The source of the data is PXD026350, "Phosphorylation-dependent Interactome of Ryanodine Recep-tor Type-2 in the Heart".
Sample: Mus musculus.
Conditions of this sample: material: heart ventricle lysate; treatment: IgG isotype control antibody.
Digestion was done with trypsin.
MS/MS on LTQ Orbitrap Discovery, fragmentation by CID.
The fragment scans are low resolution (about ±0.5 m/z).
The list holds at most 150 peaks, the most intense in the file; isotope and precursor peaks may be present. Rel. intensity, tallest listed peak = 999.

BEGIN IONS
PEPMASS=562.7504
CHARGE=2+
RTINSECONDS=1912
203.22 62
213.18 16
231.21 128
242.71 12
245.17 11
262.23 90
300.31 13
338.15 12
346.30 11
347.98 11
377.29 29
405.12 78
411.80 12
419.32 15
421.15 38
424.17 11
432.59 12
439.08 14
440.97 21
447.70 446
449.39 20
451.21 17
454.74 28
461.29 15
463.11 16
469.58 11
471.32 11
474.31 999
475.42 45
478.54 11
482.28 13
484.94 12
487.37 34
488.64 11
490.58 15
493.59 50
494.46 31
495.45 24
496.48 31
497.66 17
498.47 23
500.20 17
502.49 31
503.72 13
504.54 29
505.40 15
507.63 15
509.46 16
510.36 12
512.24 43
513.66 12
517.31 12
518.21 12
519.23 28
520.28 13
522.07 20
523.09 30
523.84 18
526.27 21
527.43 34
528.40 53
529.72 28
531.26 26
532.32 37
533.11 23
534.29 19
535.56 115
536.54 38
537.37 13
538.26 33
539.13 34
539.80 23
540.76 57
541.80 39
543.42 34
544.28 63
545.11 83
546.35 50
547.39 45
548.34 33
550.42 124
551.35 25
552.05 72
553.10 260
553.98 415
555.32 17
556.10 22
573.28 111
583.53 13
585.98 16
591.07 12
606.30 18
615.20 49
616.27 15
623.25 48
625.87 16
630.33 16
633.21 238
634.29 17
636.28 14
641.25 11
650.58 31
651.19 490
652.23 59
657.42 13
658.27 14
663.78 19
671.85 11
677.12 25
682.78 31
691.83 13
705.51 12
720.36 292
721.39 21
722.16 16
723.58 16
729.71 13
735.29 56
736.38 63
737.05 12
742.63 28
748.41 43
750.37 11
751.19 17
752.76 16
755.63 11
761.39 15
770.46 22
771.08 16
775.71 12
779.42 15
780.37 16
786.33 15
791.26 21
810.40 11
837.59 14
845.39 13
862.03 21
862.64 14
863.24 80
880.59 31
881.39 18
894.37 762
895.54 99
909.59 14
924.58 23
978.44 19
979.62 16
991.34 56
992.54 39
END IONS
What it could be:
1. TEC(+71.04)FVPDDK | strong
Calculated monoisotopic mass: 1123.4856 Da; Mass error: +0.6 ppm; Intensity explained: 56%; Source protein: Myosin-6 (Myh6, Q02566); Position in protein: 35-43; Protein's organism: Mus musculus; Neutral mass: 1123.486 Da; Residues the ladder does not order: T1-E2, D8-K9
Fragment matches: 203.22 -> a2, 231.21 -> b2, 262.23 -> y2, 405.12 -> b3, 447.70 -> y7^2, 474.31 -> y4, 475.42 -> y4+i, 553.98 -> precursor-H2O^2, 573.28 -> y5, 633.21 -> b5-H2O, 634.29 -> b5-H2O+i, 651.19 -> b5, 652.23 -> b5+i, 720.36 -> y6, 721.39 -> y6+i, 748.41 -> b6, 863.24 -> b7, 894.37 -> y7, 895.54 -> y7+i